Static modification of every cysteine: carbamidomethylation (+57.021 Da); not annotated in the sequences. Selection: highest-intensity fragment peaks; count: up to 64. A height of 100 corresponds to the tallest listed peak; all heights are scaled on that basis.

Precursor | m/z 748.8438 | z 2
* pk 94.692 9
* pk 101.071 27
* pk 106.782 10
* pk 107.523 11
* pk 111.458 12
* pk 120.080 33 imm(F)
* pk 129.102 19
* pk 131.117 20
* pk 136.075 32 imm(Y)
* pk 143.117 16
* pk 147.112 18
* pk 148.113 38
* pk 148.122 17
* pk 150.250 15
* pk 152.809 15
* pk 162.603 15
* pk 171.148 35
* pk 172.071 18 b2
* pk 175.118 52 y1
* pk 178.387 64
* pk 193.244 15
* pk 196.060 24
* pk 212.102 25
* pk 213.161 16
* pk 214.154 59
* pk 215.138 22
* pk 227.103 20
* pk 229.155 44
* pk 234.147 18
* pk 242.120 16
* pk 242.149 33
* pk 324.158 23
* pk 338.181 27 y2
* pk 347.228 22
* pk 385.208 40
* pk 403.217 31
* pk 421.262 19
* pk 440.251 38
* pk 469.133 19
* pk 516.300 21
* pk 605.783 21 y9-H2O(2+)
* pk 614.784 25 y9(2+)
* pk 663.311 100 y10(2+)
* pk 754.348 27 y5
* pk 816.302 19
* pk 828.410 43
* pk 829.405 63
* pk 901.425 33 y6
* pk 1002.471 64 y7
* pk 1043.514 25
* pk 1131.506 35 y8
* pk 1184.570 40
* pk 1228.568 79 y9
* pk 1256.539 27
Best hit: GNPPETFTWEYR (confidence 99%)
Modified residues: none; Formula: C69H93N17O21; Explained intensity: 34%; Bond coverage: 8 of 11; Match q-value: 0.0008; Precursor neutral mass: 1495.673 Da; Residues whose order the peaks leave open: G1-N2, T8-E10

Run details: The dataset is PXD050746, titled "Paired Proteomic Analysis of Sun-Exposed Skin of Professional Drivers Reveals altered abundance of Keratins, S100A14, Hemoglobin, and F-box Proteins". Organism of origin: Homo sapiens. Paired proteomic study of facial skin from professional drivers, whose one side of the face receives more sun through the vehicle window than the other. Each participant gave one sample from each side of the face; this dataset is the validation cohort of seven bus drivers, compared to an earlier cohort measured on another instrument. The sample: material: facial skin (microdermabrasion sample). Digestion enzyme: trypsin. Precursors were fragmented using HCD; instrument: Orbitrap Fusion Lumos.